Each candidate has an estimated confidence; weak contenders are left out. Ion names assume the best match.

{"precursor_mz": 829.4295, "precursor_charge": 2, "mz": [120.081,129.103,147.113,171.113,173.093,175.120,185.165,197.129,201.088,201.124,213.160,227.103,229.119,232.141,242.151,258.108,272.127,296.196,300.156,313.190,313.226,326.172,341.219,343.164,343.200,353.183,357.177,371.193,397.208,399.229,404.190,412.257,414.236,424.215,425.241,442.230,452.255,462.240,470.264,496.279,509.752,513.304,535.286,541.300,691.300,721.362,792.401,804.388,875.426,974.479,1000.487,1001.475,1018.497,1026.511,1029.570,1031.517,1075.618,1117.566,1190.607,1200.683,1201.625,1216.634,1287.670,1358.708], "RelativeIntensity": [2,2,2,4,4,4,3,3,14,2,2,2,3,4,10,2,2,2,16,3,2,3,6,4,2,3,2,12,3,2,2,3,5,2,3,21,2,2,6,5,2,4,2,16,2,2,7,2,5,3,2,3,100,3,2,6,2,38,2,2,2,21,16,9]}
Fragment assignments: y1 (175.12) | y5 (535.29) | y6 (721.36) | y7 (792.40) | y9 (1018.50) | y9(2+) (509.75) | y10 (1117.57) | y11 (1216.63) | y12 (1287.67) | y13 (1358.71) | b2 (201.09) | b3 (300.16) | b4 (371.19) | b5 (442.23) | b6 (541.30) | y9-H2O (1000.49) | y9-NH3 (1001.48) | b4-H2O (353.18) | b5-H2O (424.22) | a2 (173.09) | a4 (343.20) | a5 (414.24) | a6 (513.30) | int. VA (171.11) | int. VP (197.13) | int. EV-CO (201.12) | int. PE (227.10) | int. EV (229.12) | int. VAA (242.15) | int. VVP (296.20) | int. VPE (326.17) | int. VAAV (341.22) | int. VPEA (397.21) | int. VVPE (425.24)
Peptide: AEVAAVVPEAWATTSR
Estimated confidence: 0.99
Mods: none | Matched intensity: 81% | Bonds covered: 10 of 15 | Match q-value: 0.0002 | Protein: Purine nucleoside phosphorylase (yfiH, A0ABY3Z9S5) | Taxon: Streptomyces rimosus | Precursor neutral mass: 1656.844 Da | Residues whose order the peaks leave open: A1-E2, P8-E9, A12-S15

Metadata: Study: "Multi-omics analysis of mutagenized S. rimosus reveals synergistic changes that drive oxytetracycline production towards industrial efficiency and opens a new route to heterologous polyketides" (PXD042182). This sample is of Streptomyces rimosus subsp. rimosus origin. The peptides result from digestion with trypsin. Spectra from Q Exactive HF. The software merged each recognised isotope cluster into one peak at charge 1.